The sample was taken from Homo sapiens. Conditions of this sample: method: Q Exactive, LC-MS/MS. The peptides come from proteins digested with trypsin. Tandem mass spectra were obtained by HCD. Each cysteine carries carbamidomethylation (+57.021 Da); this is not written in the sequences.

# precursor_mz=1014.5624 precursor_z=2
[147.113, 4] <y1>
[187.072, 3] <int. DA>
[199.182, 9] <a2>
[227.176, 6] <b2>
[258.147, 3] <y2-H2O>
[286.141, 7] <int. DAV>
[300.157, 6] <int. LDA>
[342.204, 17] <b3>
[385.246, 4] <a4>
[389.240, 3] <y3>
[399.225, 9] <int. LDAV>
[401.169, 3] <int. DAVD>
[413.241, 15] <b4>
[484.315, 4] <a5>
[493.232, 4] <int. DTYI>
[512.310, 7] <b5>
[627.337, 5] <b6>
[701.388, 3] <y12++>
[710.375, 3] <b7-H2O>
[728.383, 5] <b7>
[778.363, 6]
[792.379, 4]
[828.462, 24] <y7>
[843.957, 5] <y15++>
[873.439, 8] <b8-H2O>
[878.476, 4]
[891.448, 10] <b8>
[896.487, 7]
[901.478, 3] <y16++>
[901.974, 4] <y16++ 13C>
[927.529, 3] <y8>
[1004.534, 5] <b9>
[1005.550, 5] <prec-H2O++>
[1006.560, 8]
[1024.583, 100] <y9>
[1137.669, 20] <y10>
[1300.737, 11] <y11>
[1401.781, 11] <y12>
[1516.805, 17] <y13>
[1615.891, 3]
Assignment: LLDAVDTYIPVPARDLEK 99%
Cleavages seen: 12 of 17 | Protein match: Elongation factor Tu, mitochondrial (TUFM, P49411) | Position in protein: 242-259 | Taxon: Homo sapiens | Measured neutral mass: 2027.110 Da